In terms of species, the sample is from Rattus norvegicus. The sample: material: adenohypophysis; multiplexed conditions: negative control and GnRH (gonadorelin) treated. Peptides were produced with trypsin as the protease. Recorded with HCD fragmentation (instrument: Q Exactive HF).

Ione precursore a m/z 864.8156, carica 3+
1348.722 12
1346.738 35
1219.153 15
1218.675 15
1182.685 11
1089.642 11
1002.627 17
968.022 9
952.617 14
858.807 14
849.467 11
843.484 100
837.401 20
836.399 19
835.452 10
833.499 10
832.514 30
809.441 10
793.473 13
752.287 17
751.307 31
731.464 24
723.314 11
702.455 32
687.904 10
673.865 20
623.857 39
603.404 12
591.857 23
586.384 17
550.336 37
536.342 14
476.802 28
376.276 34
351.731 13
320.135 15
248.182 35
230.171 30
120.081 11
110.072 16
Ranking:
1. [+229.1629]-K[+229.1629]DIHFM[+15.9949]PC[+57.0215]SGLTGANLK[+229.1629]	possible
2. [+229.1629]-K[+229.1629]DIHFM[+15.9949]PC[+57.0215]SGLTGANIK[+229.1629]	possible
The sequence fits with Ile and with Leu.
Precursor neutral mass: 2591.425 Da
Fragment annotation for the leading candidate: 376.276 y1+ +K[+229.1629] | 603.404 y3+ +NL | 731.464 y5+ +GA | 832.514 y6+ +T | 1002.627 y8+ +GL | 1089.642 y9+ +S | 1346.738 y11+ +PC[+57.0215] | 673.865 y11++ | 702.455 b2+ +[+229.1629]-K[+229.1629]D | 351.731 b2++ | 952.617 b4+ +IH | 476.802 b4++ | 550.336 b5++ +F | 623.857 b6++ +M[+15.9949] | 586.384 y3-NH3+ | 843.484 p-CH4SO+++ | 858.807 p-H2O+++ | 110.072 H immonium | 120.081 F immonium | 230.171 whole tag